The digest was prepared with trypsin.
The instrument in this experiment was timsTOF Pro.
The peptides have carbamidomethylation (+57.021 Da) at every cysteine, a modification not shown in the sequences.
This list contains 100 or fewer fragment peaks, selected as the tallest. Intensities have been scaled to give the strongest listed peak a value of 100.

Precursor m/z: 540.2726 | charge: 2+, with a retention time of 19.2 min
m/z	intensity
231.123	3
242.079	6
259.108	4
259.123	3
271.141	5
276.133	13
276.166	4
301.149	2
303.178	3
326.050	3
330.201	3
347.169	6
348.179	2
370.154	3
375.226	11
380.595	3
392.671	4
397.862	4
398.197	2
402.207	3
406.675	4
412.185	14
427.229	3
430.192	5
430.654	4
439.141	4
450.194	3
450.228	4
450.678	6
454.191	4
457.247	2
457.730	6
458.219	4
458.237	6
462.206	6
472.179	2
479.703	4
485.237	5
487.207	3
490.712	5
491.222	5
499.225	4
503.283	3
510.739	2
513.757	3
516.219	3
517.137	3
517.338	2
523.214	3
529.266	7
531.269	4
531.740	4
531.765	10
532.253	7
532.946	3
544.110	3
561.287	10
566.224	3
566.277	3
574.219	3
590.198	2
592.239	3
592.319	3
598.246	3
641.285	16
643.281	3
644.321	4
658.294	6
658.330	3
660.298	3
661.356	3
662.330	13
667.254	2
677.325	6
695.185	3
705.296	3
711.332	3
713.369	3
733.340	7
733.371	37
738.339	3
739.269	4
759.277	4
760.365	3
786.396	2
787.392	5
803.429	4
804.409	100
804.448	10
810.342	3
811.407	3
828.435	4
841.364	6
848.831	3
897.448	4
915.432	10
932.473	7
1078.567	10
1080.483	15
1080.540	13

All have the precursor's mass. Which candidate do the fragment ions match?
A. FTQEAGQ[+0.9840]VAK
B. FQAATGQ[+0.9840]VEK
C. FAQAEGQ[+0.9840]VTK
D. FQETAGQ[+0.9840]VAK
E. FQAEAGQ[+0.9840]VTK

The answer is B. Ion types: b and y; matched: 2 for A, 8 for B, 4 for C, 4 for D and 5 for E.

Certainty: good
What each peak is: y3 = 375.226; y5 = 561.287; y6 = 662.330; y7 = 733.371; y8 = 804.409; y9 = 932.473; b2 = 276.133; b3 = 347.169; y6-H2O = 644.321; y8-H2O = 786.396; y8-NH3 = 787.392; y9-H2O^2 = 457.730; y9-NH3^2 = 458.219; b2-NH3 = 259.108; b9-H2O = 915.432; prec-H2O^2 = 531.269; prec-NH3^2 = 531.765; int. QAA = 271.141; int. AATG = 301.149